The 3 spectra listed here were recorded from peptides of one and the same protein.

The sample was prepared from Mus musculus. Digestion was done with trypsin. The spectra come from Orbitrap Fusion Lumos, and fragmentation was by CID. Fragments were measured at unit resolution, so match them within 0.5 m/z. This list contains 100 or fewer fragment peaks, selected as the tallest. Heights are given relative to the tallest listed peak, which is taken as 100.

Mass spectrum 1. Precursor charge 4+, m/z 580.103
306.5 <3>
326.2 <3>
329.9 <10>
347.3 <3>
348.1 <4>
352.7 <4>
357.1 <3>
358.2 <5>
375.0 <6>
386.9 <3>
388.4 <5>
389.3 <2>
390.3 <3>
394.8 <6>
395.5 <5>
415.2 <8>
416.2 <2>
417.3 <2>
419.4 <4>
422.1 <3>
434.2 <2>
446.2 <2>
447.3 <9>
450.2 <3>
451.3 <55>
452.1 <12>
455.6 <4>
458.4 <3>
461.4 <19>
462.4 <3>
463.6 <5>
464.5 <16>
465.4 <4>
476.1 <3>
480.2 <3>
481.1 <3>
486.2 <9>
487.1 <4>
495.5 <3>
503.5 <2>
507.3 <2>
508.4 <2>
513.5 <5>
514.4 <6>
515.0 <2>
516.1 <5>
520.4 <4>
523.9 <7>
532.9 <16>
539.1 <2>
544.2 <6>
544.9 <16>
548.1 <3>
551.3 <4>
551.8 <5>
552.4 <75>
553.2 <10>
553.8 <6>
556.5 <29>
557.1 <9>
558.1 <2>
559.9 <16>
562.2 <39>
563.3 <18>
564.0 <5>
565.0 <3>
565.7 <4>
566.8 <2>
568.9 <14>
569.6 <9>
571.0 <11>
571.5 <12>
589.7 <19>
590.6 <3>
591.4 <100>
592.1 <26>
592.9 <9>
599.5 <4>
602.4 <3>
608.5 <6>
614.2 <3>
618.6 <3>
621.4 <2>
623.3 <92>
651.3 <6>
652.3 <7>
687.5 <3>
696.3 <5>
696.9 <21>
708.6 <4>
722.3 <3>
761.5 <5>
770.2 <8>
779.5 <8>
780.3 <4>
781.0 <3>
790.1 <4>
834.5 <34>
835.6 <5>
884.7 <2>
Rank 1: [+304.2071]-GQC[+57.0215]VK[+304.2071]PLFGAVTK[+304.2071]
ID confidence: almost certain
Next best: n/a
Peak assignments:
  591.4 b5++
  552.4 y2
  451.3 y1
  834.5 y10++ or b10++
  696.9 b7++
  559.9 y8-H2O++
  568.9 y8++
  452.1 y1 iso1
  553.2 y2 iso1
  779.5 y5

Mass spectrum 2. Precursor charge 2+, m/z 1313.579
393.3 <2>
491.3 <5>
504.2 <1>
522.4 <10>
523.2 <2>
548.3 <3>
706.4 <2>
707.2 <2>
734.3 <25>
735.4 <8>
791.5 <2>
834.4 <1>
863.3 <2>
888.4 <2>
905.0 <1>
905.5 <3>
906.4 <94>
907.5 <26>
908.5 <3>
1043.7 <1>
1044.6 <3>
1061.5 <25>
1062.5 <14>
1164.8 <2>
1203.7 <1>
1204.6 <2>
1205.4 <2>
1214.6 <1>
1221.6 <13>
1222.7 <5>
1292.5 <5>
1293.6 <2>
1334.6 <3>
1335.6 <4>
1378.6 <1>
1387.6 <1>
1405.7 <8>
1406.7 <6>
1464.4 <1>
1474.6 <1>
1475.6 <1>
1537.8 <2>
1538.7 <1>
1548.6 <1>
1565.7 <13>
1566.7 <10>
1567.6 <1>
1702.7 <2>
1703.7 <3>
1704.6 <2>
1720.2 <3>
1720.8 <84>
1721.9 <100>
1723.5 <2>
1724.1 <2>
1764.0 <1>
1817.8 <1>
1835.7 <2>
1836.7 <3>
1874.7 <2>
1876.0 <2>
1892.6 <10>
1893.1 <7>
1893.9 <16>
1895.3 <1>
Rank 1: [+304.2071]-GEGWGDPC[+57.0215]ELC[+57.0215]PTEPDEAFR
ID confidence: almost certain
Next best: n/a
Peak assignments:
  1721.9 y14 iso1
  906.4 b6
  1720.8 y14
  907.5 b6 iso1
  734.3 y6 or b4
  1061.5 y9
  1062.5 y9 iso1
  1221.6 y10
  1565.7 b11
  1566.7 b11 iso1
  522.4 y4
  1892.6 y16
  1405.7 b10
  1406.7 b10 iso1
  1292.5 b9
  491.3 b2
  1222.7 y10 iso1
  1703.7 y14-NH3
  1044.6 y9-NH3
  548.3 b3
  1334.6 y11
  1204.6 y10-NH3
  706.4 a4
  791.5 b5
  1537.8 a11
  523.2 y4 iso1
  888.4 b6-H2O
  1702.7 y14-H2O
  1293.6 b9 iso1
  1704.6 y14-NH3 iso1
  393.3 y3
  1817.8 y15-H2O
  1387.6 b10-H2O

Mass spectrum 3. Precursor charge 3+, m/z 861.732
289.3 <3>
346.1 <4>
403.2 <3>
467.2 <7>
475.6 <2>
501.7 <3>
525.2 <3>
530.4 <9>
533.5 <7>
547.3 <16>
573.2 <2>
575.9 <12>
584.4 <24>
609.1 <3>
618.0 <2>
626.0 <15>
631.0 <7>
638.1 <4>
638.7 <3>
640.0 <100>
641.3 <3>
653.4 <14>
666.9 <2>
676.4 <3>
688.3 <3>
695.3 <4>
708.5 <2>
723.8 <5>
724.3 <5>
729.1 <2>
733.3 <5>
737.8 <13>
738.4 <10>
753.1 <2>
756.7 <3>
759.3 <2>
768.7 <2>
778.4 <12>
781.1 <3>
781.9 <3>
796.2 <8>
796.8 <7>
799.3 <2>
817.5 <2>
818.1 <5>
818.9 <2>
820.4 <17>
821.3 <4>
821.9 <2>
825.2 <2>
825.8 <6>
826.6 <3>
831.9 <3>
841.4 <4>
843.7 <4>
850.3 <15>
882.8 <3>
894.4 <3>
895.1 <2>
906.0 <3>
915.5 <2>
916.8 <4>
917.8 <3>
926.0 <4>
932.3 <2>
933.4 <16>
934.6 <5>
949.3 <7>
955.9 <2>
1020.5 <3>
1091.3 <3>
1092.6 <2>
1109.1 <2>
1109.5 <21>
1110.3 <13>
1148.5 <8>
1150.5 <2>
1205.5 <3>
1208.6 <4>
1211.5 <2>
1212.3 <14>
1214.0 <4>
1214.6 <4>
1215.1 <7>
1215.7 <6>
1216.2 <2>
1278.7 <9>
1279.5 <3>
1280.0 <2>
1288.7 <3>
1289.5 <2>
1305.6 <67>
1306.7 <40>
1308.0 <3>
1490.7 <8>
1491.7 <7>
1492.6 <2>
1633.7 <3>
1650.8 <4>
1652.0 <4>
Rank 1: [+304.2071]-GYIGTHC[+57.0215]GQPVC[+57.0215]ESGC[+57.0215]LNGGR
ID confidence: almost certain
Next best: n/a
Peak assignments:
  640.0 b9++
  1305.6 y12
  1306.7 y12 iso1
  1109.5 y10
  820.4 y8
  547.3 b7++
  933.4 b6
  653.4 y12++
  1110.3 y10 iso1
  737.8 b11++
  575.9 b8++
  778.4 b5-H2O
  1278.7 b9
  1490.7 y14
  1491.7 y14 iso1
  825.8 y15++
  733.3 y7
  818.1 b12++
  934.6 b6 iso1
  926.0 b14++
  1650.8 y15
  1208.6 y11
  1652.0 y15 iso1
  821.3 y8 iso1
  1279.5 b9 iso1
  894.4 y16++
  403.2 y4
  676.4 y6
  1633.7 y15-NH3
  289.3 y3
  525.2 b2

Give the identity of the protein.
Fibrillin-1 (Fbn1, Q61554).